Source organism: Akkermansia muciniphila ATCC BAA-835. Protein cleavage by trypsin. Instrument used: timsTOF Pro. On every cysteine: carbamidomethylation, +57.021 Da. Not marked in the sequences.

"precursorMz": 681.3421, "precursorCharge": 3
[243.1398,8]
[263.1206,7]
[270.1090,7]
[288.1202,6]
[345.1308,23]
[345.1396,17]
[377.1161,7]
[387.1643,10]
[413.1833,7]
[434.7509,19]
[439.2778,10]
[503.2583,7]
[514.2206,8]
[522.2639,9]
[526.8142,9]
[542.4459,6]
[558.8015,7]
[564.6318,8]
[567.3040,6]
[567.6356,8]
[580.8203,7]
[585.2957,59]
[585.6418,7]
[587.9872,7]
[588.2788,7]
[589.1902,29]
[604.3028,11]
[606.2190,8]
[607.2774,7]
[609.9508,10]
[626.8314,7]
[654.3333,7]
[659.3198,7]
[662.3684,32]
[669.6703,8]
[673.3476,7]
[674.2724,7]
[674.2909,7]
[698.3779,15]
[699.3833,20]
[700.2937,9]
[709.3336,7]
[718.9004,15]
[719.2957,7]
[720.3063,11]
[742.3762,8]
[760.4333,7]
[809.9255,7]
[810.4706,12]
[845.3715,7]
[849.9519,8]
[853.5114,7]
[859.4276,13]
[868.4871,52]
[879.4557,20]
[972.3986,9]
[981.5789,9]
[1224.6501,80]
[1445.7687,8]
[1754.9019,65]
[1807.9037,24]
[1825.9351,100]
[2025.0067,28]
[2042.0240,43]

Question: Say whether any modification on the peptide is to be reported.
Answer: Yes, modified as follows: oxidation on M6.

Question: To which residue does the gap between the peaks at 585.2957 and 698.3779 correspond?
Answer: The match is leucine or isoleucine (L/I): gap 113.0822, residue mass 113.0841.

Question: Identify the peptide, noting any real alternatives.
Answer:
1) DTAGNM[Oxidation]IVGDAIGLIHDSVK (confident)

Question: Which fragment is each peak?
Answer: 1825.94: y18, 1224.65: y12, 1754.90: y17, 585.30: y5, 868.49: y8, 2042.02: precursor, 662.37: y13²⁺, 589.19: b6-NH3, 1807.90: y18-H2O, 434.75: y8²⁺, 345.14: b4, 698.38: y6, 718.90: y14²⁺, 972.40: b10-H2O, 981.58: y9, 526.81: y10²⁺, 606.22: b6, 585.64: y17³⁺, 719.30: b7, 270.11: b3-H2O, 288.12: b3